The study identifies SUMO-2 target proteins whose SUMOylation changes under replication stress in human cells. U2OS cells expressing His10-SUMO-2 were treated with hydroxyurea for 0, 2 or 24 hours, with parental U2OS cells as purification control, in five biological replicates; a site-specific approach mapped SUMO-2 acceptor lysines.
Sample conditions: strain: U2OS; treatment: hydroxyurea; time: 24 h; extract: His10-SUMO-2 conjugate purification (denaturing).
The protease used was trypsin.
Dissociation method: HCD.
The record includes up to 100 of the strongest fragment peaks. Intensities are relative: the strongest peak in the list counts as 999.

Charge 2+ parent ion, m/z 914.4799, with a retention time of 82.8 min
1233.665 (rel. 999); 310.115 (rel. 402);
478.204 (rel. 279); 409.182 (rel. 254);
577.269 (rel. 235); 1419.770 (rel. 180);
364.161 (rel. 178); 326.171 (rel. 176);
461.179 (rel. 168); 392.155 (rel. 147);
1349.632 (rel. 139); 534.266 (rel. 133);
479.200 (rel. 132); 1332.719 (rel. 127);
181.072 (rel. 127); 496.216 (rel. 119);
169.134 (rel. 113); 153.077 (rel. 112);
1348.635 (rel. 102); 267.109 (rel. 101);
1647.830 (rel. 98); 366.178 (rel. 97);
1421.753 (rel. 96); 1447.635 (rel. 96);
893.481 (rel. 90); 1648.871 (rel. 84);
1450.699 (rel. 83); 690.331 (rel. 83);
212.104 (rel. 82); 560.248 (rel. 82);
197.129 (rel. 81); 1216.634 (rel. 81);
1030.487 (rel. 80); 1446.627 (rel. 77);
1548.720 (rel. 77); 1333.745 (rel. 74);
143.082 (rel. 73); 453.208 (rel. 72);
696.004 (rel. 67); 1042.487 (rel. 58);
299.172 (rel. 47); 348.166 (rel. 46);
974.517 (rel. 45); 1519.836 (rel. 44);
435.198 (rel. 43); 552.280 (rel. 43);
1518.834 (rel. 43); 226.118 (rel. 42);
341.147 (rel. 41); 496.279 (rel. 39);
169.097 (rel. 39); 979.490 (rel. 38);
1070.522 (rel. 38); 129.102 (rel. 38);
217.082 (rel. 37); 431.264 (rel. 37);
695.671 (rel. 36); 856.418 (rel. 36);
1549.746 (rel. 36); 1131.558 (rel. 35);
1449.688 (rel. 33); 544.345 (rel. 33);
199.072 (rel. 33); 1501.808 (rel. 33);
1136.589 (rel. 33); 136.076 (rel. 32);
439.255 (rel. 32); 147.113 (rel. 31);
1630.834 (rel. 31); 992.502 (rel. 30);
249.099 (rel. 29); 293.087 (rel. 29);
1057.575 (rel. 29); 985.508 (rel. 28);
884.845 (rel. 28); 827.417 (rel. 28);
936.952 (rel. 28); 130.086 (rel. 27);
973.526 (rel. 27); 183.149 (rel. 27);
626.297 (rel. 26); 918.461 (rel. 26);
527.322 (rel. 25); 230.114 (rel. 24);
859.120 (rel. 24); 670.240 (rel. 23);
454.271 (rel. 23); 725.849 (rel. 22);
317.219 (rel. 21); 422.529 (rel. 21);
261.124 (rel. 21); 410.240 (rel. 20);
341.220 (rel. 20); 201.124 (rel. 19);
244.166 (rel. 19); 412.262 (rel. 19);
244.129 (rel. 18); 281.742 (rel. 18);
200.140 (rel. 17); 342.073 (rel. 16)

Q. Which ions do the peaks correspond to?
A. 147.113: y1 +K | 317.219: y3 +GI | 431.264: y4 +N | 544.345: y5 +L | 1233.665: y11 | 1419.770: y13 +SV | 1518.834: y14 +V | 181.072: b1 +[Carbamyl]-H | 310.115: b2 +E | 409.182: b3 +V | 496.216: b4 +S | 129.102: y1-H2O | 130.086: y1-NH3 | 527.322: y5-NH3 | 1216.634: y11-NH3 | 1501.808: y14-NH3 | 1630.834: y15-NH3 | 478.204: b4-H2O | 577.269: b5-H2O | 153.077: a1 | 169.134: internal-VP-CO | 197.129: internal-VP | 261.124: internal-PY | 341.220: internal-NLL | 690.331: internal-PYAMNL | 136.076: Y immonium | 1519.836: y14 M+1

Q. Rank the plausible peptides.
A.
#1 [Carbamyl]-HEVSVPYAMNLLNGIK (secure)

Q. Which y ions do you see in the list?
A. y1, y3, y4, y5, y11, y13 and y14.

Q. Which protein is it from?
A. RNA-binding protein 7 (RBM7, Q9Y580), residues 59 to 74.

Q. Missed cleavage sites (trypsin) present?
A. Missed sites: 0.